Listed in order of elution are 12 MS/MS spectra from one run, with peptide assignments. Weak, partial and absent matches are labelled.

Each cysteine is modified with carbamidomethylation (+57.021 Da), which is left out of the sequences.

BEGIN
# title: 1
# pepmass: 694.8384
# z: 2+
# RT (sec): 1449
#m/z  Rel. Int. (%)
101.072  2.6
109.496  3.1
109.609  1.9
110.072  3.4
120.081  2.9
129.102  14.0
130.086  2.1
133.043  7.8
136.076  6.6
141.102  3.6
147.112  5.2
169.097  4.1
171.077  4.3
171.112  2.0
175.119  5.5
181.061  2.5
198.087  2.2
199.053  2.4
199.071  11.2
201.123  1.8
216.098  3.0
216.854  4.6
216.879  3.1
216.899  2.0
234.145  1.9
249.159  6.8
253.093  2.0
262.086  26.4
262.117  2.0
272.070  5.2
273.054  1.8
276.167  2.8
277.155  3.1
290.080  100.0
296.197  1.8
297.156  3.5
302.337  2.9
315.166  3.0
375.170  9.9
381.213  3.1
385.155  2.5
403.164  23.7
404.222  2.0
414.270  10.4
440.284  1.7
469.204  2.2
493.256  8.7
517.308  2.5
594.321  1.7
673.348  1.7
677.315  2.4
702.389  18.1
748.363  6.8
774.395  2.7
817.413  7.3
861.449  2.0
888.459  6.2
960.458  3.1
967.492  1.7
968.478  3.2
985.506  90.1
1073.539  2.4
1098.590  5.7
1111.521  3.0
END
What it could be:
1) CEIPADGQLQTR via the M+1 peak, probability 99%
Ion assignments: {"101.072": "Q immonium", "133.043": "a1+", "141.102": "PA-CO internal", "169.097": "PA internal", "175.119": "y1+", "262.086": "a2+", "272.070": "b2-H2O+", "276.167": "y2+", "290.080": "b2+", "375.170": "a3+", "385.155": "b3-H2O+", "403.164": "b3+", "404.222": "y3+", "469.204": "PADGQ internal", "493.256": "y9++", "517.308": "y4+", "702.389": "y6+", "817.413": "y7+", "888.459": "y8+", "967.492": "y9-H2O+", "968.478": "y9-NH3+", "985.506": "y9+", "1098.590": "y10+"}

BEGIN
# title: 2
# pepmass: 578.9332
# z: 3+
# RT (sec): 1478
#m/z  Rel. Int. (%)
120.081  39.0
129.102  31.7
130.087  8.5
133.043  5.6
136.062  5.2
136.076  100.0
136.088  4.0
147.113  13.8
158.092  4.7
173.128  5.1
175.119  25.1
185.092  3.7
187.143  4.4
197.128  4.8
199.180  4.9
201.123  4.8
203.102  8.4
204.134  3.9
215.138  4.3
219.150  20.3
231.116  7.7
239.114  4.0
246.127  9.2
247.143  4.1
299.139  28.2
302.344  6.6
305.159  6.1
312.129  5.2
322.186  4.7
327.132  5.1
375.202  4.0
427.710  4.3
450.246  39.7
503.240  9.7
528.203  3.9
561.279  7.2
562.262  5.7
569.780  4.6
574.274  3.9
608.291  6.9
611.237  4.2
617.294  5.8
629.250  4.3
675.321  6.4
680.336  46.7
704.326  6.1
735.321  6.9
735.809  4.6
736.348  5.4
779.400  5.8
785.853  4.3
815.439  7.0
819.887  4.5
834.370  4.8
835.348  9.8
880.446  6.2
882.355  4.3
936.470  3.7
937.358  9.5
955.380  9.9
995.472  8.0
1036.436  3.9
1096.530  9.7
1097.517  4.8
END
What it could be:
1) YYSSHTDTVTEGAFR via the M+1 peak, probability 99%
Ion assignments: {"120.081": "F immonium", "136.076": "Y immonium", "158.092": "y1-NH3+", "173.128": "TV-CO internal", "175.119": "y1+", "201.123": "TV internal", "239.114": "HT internal", "299.139": "a2+", "305.159": "y2-NH3+", "312.129": "SSH internal", "322.186": "y2+", "327.132": "b2+", "450.246": "y4+", "561.279": "y5-H2O+", "562.262": "y5-NH3+", "608.291": "y11-H2O++", "617.294": "y11++", "680.336": "y6+", "704.326": "y13++", "779.400": "y7+", "785.853": "y14++", "880.446": "y8+", "937.358": "b8-H2O+", "955.380": "b8+", "995.472": "y9+", "1036.436": "b9-H2O+", "1096.530": "y10+"}

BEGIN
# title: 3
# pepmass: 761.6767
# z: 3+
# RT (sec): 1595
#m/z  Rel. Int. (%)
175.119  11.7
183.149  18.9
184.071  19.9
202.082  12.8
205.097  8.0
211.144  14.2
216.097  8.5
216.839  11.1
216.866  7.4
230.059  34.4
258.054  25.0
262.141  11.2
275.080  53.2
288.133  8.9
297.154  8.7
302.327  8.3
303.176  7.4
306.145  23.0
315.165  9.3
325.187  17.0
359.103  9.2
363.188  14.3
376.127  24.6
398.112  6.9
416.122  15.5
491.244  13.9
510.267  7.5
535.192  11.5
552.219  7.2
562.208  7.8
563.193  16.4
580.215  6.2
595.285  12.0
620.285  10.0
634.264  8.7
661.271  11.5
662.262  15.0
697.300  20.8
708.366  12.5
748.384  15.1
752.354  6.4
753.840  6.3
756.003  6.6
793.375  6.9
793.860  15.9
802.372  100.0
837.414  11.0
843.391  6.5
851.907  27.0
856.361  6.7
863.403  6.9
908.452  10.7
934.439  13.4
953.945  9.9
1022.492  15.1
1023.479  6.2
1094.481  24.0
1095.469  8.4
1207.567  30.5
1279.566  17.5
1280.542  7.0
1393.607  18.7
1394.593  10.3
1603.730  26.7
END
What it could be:
1) CNTGFVPINGQCADKEGATDK via the M+1 peak, probability 99%
Ion assignments: {"183.149": "PI-CO internal", "205.097": "GF internal", "211.144": "PI internal", "216.097": "NT internal", "258.054": "b2-NH3+", "262.141": "y2+", "275.080": "b2+", "288.133": "TGF-H2O internal", "306.145": "TGF internal", "315.165": "ADK internal", "325.187": "PIN internal", "359.103": "b3-NH3+", "363.188": "y3+", "376.127": "b3+", "416.122": "b4-NH3+", "491.244": "y5+", "510.267": "PINGQ internal", "552.219": "a5+", "562.208": "b5-H2O+", "563.193": "b5-NH3+", "580.215": "b5+", "620.285": "y6+", "661.271": "b6-H2O+", "662.262": "b6-NH3+", "697.300": "y13++", "748.384": "y7+", "753.840": "y14++", "793.375": "y15-H2O++", "793.860": "y15-NH3++", "802.372": "y15++", "843.391": "y16-NH3++", "851.907": "y16++", "863.403": "y8+", "934.439": "y9+", "953.945": "y18++", "1094.481": "y10+", "1279.566": "y12+", "1393.607": "y13+", "1603.730": "y15+"}

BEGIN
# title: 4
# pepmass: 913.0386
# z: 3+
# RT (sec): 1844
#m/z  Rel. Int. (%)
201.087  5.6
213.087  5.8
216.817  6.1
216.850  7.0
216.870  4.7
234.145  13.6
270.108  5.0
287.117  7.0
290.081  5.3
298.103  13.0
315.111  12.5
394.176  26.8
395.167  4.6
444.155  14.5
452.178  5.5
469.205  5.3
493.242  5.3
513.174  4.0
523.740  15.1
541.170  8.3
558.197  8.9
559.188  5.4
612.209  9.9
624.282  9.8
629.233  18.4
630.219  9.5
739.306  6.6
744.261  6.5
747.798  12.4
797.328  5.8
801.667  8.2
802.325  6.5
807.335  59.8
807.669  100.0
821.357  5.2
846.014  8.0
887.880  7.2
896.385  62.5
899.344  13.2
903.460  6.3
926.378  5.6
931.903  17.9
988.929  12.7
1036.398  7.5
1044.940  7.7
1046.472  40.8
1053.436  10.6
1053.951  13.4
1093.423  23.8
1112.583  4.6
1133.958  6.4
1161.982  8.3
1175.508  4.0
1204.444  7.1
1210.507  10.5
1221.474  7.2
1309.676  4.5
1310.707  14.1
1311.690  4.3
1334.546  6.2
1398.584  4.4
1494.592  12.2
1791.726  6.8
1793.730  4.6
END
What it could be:
1) EADPGCENAPTVCLQGHCDMVCSK via the M+2 peak, probability 99%
Ion assignments: {"201.087": "b2+", "213.087": "DP internal", "234.145": "y2+", "270.108": "DPG internal", "290.081": "CE internal", "298.103": "b3-H2O+", "315.111": "PGC internal", "394.176": "y3+", "444.155": "PGCE internal", "452.178": "b5-H2O+", "493.242": "y4+", "558.197": "PGCEN internal", "612.209": "b6-H2O+", "624.282": "y5+", "629.233": "PGCENA internal", "630.219": "b6+", "739.306": "y6+", "747.798": "y12++", "797.328": "y13++", "807.335": "y21+++", "807.669": "y21+++ M+1", "887.880": "y15-NH3++", "896.385": "y15++", "899.344": "y7+", "931.903": "y16++", "988.929": "y17++", "1036.398": "y8+", "1044.940": "y18-NH3++", "1053.436": "y18++", "1093.423": "y9+", "1161.982": "y20++", "1204.444": "y10-NH3+", "1210.507": "y21++", "1221.474": "y10+", "1334.546": "y11+", "1494.592": "y12+"}

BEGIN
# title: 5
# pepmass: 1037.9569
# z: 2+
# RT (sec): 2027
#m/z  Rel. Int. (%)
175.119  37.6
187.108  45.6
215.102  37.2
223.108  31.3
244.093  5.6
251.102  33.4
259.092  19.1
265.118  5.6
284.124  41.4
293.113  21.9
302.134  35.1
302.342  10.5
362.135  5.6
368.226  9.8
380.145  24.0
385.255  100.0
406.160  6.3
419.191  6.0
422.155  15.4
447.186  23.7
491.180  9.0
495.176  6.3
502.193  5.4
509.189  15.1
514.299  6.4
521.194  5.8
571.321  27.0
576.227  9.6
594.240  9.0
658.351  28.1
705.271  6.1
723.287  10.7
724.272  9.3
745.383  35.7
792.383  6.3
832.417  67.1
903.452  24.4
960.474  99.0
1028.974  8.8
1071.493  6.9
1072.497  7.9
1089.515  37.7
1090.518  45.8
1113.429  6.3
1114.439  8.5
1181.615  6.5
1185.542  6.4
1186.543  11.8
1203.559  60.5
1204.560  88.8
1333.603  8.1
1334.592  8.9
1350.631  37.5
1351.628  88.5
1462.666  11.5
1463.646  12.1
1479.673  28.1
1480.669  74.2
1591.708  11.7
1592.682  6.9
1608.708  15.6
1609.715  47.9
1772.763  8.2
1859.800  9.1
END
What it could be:
1) DVSYEEFNEGASSSGEPIR via the M+2 peak, probability 99%
Ion assignments: {"175.119": "y1+", "187.108": "a2+", "215.102": "b2+", "223.108": "SY-CO internal", "244.093": "NE internal", "251.102": "SY internal", "259.092": "EE internal", "265.118": "YE-CO internal", "284.124": "b3-H2O+", "293.113": "YE internal", "302.134": "b3+", "362.135": "SYE-H2O internal", "368.226": "y3-NH3+", "380.145": "SYE internal", "385.255": "y3+", "406.160": "EEF internal", "422.155": "YEE internal", "447.186": "b4-H2O+", "509.189": "SYEE internal", "514.299": "y4+", "571.321": "y5+", "576.227": "b5-H2O+", "594.240": "b5+", "658.351": "y6+", "705.271": "b6-H2O+", "723.287": "b6+", "745.383": "y7+", "832.417": "y8+", "903.452": "y9+", "960.474": "y10+", "1072.497": "y11-NH3+", "1089.515": "y11+", "1090.518": "y11+ M+1", "1113.429": "b9+", "1114.439": "b9+ M+1", "1185.542": "y12-H2O+", "1186.543": "y12-NH3+", "1203.559": "y12+", "1204.560": "y12+ M+1", "1333.603": "y13-NH3+", "1350.631": "y13+", "1351.628": "y13+ M+1", "1479.673": "y14+", "1480.669": "y14+ M+1", "1608.708": "y15+", "1609.715": "y15+ M+1"}

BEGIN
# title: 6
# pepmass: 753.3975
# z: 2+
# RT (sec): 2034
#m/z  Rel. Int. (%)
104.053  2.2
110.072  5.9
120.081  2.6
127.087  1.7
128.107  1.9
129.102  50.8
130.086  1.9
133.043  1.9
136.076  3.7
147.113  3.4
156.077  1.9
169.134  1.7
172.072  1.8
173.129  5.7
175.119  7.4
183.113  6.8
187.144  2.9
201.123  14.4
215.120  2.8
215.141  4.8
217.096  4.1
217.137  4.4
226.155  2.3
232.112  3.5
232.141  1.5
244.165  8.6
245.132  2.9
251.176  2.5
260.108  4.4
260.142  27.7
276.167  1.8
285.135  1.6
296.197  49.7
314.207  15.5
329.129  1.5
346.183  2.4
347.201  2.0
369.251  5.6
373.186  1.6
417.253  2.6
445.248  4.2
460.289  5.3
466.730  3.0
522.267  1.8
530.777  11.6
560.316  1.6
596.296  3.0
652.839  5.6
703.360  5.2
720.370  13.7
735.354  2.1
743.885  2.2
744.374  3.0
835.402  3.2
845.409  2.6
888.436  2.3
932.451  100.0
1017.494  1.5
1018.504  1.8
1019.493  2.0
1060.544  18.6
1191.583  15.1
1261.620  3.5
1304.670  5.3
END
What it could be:
1) VTIMKPDMELATR via the M+1 peak, probability 99%
Protein: Histone H3 (QR46_0952, A0A132NYB8)
Ion assignments: {"104.053": "M immonium", "173.129": "a2+", "175.119": "y1+", "183.113": "b2-H2O+", "187.144": "TI-CO internal", "201.123": "b2+", "215.141": "TI internal", "217.137": "IM-CO internal", "226.155": "KP internal", "245.132": "IM internal", "260.142": "MK internal", "276.167": "y2+", "296.197": "b3-H2O+", "314.207": "b3+", "347.201": "y3+", "417.253": "a4+", "445.248": "b4+", "460.289": "y4+", "466.730": "y8++", "522.267": "y9-NH3++", "530.777": "y9++", "596.296": "y10++", "652.839": "y11++", "703.360": "y12++", "720.370": "y6+", "743.885": "precursor-H2O++", "835.402": "y7+", "932.451": "y8+", "1060.544": "y9+", "1191.583": "y10+", "1304.670": "y11+"}

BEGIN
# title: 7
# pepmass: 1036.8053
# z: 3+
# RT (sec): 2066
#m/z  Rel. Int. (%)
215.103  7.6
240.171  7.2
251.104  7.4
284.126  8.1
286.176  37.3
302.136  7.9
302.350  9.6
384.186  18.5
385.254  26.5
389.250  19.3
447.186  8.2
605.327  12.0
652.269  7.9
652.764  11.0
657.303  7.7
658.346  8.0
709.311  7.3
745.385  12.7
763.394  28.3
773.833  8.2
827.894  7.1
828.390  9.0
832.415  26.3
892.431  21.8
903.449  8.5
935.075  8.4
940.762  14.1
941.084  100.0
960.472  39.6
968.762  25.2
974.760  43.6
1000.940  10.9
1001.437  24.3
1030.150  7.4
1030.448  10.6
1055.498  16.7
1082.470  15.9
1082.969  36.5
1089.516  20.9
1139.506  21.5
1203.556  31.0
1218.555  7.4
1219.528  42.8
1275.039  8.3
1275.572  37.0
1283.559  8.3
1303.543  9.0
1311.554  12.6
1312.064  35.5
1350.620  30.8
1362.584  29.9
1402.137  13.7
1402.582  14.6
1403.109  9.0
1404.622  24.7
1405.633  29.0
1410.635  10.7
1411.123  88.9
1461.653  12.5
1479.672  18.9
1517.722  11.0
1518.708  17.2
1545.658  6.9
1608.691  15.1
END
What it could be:
1) ALTPTGQCIYGCEHLEGYYEGTSEGGKK via the M+3 peak, probability 55%
2) ALTPTGQ[Deamidated]CIYGCEHLEGYYEGTSEGGKK via the M+2 peak, probability 40%
Ion assignments for the leading candidate: {"286.176": "b3+", "384.186": "PTGQ internal", "389.250": "y4+", "605.327": "y6+", "657.303": "PTGQCI internal", "745.385": "y8-H2O+", "763.394": "y8+", "827.894": "y15++", "828.390": "y15++ M+1", "892.431": "y9+", "1000.940": "y18++", "1001.437": "y18++ M+1", "1055.498": "y10+", "1082.470": "y19++", "1082.969": "y19++ M+1", "1218.555": "y11+", "1275.572": "y12+", "1311.554": "y23++", "1312.064": "y23++ M+1", "1404.622": "y13+", "1405.633": "y13+ M+1", "1410.635": "y25++", "1517.722": "y14+"}

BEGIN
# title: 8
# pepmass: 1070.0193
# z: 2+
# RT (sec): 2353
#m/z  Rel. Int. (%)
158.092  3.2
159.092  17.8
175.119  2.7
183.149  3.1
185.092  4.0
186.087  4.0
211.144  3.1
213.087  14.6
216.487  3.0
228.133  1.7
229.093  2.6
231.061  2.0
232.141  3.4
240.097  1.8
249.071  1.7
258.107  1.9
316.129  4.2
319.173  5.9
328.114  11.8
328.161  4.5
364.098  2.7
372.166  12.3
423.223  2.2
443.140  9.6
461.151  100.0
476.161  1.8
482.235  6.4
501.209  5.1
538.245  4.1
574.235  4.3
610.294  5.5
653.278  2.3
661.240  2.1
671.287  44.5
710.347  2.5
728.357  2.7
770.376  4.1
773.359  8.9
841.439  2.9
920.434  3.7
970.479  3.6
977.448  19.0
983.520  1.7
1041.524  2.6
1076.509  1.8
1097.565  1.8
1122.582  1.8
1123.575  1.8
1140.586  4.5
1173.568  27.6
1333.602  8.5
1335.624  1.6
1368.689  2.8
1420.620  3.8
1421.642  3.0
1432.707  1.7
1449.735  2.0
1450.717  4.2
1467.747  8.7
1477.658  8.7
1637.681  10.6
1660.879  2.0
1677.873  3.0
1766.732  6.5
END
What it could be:
1) EQINKDLEAVNNVPLPDDD via the M+1 peak, probability 99%
Protein: GTP-binding nuclear protein (QR46_3128, A0A132NSD0)
Ion assignments: {"183.149": "PL-CO internal", "185.092": "PD-CO internal", "211.144": "PL internal", "213.087": "PD internal", "228.133": "IN internal", "229.093": "NN internal", "231.061": "y2-H2O+", "240.097": "b2-H2O+", "249.071": "y2+", "258.107": "b2+", "328.114": "PDD internal", "328.161": "VNN internal", "364.098": "y3+", "423.223": "PLPD internal", "443.140": "y4-H2O+", "461.151": "y4+", "574.235": "y5+", "653.278": "y6-H2O+", "671.287": "y6+", "710.347": "b6-H2O+", "728.357": "b6+", "841.439": "b7+", "970.479": "b8+", "1041.524": "b9+", "1122.582": "b10-H2O+", "1123.575": "b10-NH3+", "1140.586": "b10+", "1368.689": "b12+", "1449.735": "b13-H2O+", "1450.717": "b13-NH3+", "1467.747": "b13+", "1677.873": "b15+"}

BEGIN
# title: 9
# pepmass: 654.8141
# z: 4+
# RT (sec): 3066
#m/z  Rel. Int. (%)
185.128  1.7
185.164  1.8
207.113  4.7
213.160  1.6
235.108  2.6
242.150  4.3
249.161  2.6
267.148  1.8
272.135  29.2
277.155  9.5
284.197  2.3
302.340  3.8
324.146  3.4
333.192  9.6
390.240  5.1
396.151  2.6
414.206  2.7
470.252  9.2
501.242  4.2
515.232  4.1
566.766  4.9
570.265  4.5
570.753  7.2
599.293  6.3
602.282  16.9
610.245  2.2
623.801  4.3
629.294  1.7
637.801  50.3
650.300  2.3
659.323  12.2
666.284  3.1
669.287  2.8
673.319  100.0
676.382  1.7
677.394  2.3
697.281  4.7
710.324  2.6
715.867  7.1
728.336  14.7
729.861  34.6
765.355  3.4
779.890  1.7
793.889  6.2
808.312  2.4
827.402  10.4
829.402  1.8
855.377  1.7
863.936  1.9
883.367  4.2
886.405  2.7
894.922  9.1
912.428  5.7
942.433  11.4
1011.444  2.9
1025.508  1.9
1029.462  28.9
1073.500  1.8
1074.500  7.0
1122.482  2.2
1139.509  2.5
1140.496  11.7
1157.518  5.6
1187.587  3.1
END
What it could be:
1) RDPARFEEMAAALQSDVEEHWK via the M+1 peak, probability 99%
Protein: pyruvate dehydrogenase (NADP(+)) (QR46_1528, A0A132NWP1)
Ion assignments: {"185.128": "AL internal", "242.150": "LQ internal", "272.135": "b2+", "324.146": "HW internal", "333.192": "y2+", "396.151": "EEH internal", "414.206": "y6++", "470.252": "y3+", "501.242": "b8++", "515.232": "y8++", "566.766": "b9++", "570.265": "y9-H2O++", "570.753": "y9-NH3++", "599.293": "y4+", "602.282": "b10++", "637.801": "b11++", "650.300": "precursor-NH3++++", "673.319": "b12++", "710.324": "y5-H2O+", "728.336": "y5+", "729.861": "b13++", "793.889": "b14++", "827.402": "y6+", "886.405": "b16-NH3++", "894.922": "b16++", "942.433": "y7+", "1011.444": "y8-H2O+", "1029.462": "y8+", "1073.500": "b19++", "1139.509": "y9-H2O+", "1140.496": "y9-NH3+", "1157.518": "y9+"}

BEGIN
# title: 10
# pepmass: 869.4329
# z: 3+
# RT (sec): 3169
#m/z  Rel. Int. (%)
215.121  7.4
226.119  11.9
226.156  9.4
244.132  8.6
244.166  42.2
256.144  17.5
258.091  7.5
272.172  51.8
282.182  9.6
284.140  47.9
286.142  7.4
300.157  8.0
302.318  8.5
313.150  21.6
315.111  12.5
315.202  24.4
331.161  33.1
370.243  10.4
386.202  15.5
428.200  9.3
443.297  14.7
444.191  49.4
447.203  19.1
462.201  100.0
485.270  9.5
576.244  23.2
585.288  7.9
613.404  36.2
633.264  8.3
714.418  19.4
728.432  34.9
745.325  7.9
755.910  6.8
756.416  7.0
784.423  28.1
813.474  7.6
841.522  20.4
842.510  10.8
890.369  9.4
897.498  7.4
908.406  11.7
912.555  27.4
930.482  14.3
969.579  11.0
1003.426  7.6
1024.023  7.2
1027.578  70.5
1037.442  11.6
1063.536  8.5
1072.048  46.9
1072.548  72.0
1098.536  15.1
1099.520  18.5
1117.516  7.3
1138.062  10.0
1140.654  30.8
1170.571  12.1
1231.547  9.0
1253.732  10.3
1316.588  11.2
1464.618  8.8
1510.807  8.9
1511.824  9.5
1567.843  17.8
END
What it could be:
1) SDKMPWYEGPCLIDAIDGLKAPK via the M+2 peak, probability 99%
Protein: Elongation factor 1-alpha (QR46_4633, A0A132NMZ1)
Ion assignments: {"226.156": "y2-H2O+", "244.166": "y2+", "256.144": "PW-CO internal", "258.091": "PC internal", "284.140": "PW internal", "286.142": "IDG internal", "300.157": "IDA internal", "313.150": "b3-H2O+", "315.111": "GPC internal", "315.202": "y3+", "331.161": "b3+", "370.243": "GLKA internal", "443.297": "y4+", "444.191": "b4-H2O+", "447.203": "PWY internal", "462.201": "b4+", "576.244": "PWYE internal", "613.404": "y6+", "633.264": "PWYEG internal", "728.432": "y7+", "745.325": "b6+", "755.910": "y14++", "756.416": "y14++ M+1", "784.423": "y15++", "841.522": "y8+", "890.369": "b7-H2O+", "908.406": "b7+", "912.555": "y9+", "930.482": "y17++", "1027.578": "y10+", "1037.442": "b8+", "1063.536": "y19-NH3++", "1072.048": "y19++", "1072.548": "y19++ M+1", "1140.654": "y11+", "1253.732": "y12+", "1464.618": "b12+", "1510.807": "y14+", "1567.843": "y15+"}

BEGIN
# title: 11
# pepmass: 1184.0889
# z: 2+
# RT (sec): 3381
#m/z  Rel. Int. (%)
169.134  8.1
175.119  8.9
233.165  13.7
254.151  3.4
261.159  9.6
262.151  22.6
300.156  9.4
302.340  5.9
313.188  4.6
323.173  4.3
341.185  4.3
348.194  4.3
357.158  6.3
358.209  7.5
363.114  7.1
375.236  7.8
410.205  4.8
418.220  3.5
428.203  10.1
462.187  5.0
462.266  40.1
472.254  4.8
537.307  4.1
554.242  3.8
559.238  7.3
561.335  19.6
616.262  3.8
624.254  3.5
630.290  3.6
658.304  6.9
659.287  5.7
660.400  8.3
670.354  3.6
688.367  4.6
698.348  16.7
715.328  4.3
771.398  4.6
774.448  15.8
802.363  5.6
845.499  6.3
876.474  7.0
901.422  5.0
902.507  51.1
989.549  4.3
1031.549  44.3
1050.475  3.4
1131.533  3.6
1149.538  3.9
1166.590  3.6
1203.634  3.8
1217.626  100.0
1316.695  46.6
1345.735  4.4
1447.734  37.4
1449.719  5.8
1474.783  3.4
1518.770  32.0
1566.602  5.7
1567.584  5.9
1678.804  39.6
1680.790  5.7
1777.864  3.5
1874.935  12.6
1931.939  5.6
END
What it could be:
1) FLSSGPVCAMVWEGANVVSISR via the M+1 peak, probability 99%
Protein: nucleoside-diphosphate kinase (QR46_3712, A0A132NRF6)
Ion assignments: {"175.119": "y1+", "233.165": "a2+", "254.151": "GPV internal", "261.159": "b2+", "262.151": "y2+", "313.188": "NVV internal", "341.185": "SGPV internal", "348.194": "b3+", "357.158": "PVC internal", "358.209": "y3-NH3+", "363.114": "CAM internal", "375.236": "y3+", "462.187": "VCAM internal", "462.266": "y4+", "559.238": "PVCAM internal", "561.335": "y5+", "658.304": "PVCAMV internal", "660.400": "y6+", "670.354": "b7-H2O+", "688.367": "b7+", "774.448": "y7+", "901.422": "b9-H2O+", "902.507": "y9+", "1031.549": "y10+", "1050.475": "b10+", "1131.533": "b11-H2O+", "1149.538": "b11+", "1217.626": "y11+", "1316.695": "y12+", "1447.734": "y13+", "1518.770": "y14+", "1678.804": "y15+", "1777.864": "y16+", "1874.935": "y17+", "1931.939": "y18+"}

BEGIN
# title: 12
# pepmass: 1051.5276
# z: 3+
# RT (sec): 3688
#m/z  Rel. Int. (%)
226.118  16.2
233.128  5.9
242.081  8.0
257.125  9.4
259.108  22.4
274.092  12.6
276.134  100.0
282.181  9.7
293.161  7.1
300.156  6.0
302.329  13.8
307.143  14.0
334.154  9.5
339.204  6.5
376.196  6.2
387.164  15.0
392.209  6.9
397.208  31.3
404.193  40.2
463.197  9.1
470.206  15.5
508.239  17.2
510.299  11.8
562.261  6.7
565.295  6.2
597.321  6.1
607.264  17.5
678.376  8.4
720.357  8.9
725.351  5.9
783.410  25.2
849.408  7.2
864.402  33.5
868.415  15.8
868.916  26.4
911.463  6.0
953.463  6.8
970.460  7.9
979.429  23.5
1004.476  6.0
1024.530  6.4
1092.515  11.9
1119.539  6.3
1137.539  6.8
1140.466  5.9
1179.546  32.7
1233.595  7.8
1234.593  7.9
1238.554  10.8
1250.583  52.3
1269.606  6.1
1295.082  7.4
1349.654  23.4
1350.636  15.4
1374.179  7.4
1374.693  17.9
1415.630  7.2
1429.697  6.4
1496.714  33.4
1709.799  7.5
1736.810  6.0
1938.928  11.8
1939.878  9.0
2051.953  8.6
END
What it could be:
1) FQQPIADISVLNDNVFVASLDGSLHYCK via the M+2 peak, probability 90%
Ion assignments: {"226.118": "QP internal", "257.125": "QQ internal", "259.108": "b2-NH3+", "276.134": "b2+", "282.181": "PIA internal", "300.156": "IAD internal", "307.143": "y2+", "339.204": "QPI internal", "376.196": "a3+", "387.164": "b3-NH3+", "397.208": "PIAD internal", "404.193": "b3+", "470.206": "y3+", "597.321": "PIADIS internal", "607.264": "y4+", "720.357": "y5+", "864.402": "y7+", "979.429": "y8+", "1092.515": "y9+", "1119.539": "y20++", "1179.546": "y10+", "1233.595": "y22++", "1250.583": "y11+", "1349.654": "y12+", "1374.179": "y25++", "1374.693": "y25++ M+1", "1429.697": "y26-NH3++", "1496.714": "y13+"}

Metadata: Species: Giardia duodenalis assemblage B. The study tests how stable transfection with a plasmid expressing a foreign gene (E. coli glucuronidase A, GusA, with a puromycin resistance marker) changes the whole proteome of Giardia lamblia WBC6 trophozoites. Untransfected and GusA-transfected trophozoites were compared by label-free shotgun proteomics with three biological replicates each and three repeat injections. Trophozoite pellets lysed in 8 M urea, reduced, alkylated, acetone precipitated, trypsin digested; 500 ng injected in triplicate on EASY-nLC 1000 C18 60 min gradient, Q Exactive HF, top-15 data-dependent acquisition. Conditions of this sample: strain: WBC6; material: trophozoites; genotype: wild type (untransfected); medium: modified TYI-S-33. Peptides were generated by digestion with trypsin. The fragmentation method was HCD, and the measurements were made on Q Exactive HF.